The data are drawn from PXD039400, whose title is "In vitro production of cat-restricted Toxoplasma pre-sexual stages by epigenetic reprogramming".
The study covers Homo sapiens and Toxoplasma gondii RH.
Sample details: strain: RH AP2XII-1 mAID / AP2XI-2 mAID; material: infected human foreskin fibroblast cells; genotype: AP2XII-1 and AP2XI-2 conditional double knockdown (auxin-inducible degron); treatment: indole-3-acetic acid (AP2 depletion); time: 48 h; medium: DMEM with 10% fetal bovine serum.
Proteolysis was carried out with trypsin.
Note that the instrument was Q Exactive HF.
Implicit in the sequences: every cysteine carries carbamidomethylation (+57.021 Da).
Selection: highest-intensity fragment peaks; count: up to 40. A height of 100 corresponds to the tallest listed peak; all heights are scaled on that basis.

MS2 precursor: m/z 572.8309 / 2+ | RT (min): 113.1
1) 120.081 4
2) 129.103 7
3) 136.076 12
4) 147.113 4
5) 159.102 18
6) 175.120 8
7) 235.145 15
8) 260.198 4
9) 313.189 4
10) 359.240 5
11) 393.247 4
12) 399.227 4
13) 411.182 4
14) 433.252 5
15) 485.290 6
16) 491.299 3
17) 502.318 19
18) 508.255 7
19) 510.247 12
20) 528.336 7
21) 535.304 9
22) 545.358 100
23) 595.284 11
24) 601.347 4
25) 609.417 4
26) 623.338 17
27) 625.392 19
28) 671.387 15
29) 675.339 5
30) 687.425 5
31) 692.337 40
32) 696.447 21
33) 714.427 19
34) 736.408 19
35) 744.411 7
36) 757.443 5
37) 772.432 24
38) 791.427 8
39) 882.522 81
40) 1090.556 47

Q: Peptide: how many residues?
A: It has 9 residues.

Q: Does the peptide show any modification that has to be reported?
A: Nope.

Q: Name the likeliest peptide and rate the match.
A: YVWSHVILK
Confidence in the match: 99%

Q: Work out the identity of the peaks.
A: 129.103 [y1-18], 136.076 [immonium Y], 147.113 [y1], 235.145 [a2], 260.198 [y2], 411.182 [int. WSH], 433.252 [y7-17^2], 491.299 [y8^2], 510.247 [int. VWSH], 609.417 [y5], 696.447 [y6], 882.522 [y7]

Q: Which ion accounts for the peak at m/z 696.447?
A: mz=696.447; ion=y6; description=the last 6 residues (SHVILK), charge 1+

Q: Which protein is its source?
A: CXADR-like membrane protein (CLMP, Q9H6B4, Homo sapiens), residues 119 to 127.